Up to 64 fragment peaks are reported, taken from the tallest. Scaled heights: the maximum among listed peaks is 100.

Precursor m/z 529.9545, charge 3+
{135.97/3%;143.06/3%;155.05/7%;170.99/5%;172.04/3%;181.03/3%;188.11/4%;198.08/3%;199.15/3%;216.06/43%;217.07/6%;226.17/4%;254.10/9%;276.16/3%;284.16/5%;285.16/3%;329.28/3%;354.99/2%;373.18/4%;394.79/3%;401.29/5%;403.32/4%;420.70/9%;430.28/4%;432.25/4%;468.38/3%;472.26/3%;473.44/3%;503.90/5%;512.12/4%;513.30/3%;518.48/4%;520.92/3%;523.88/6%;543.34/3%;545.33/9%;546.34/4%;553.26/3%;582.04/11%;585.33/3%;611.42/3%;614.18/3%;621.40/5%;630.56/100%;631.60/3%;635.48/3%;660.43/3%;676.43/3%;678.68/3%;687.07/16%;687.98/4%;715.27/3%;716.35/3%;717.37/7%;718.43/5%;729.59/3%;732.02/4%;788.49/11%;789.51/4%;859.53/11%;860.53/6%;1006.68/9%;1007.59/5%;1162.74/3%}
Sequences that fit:
1. TNIPGVFAAGDLREK (secure)
Modifications: none
Theoretical neutral mass: 1586.8417 Da
Precursor mass error: +0.0 ppm
Bonds covered: 12 of 14
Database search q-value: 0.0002
Protein: Thioredoxin reductase (Ccel_1779, B8I2Y7)
Protein positions: 263-277
Precursor neutral mass: 1586.842 Da
Explained peaks: y2 +EK (276.16); y3 +R (432.25); y4 +L (545.33); y5 +D (660.43); y6 +G (717.37); y7 +A (788.49); y7^2 (394.79); y8 +A (859.53); y8^2 (430.28); y9 +F (1006.68); y9^2 (503.90); y10^2 +V (553.26); y11 +G (1162.74); y11^2 (582.04); y12^2 +P (630.56); y12^3 (420.70); y13^2 +I (687.07); b2 +TN (216.06); b3 +I (329.28); b2-H2O (198.08); a2 (188.11); y4 13C (546.34); y7 13C (789.51); y8 13C (860.53); y9 13C (1007.59)

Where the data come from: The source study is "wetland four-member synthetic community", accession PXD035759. Protease: trypsin. Instrument = LTQ Orbitrap Elite; fragmentation = HCD. Fragments were measured at unit resolution, so match them within 0.5 m/z.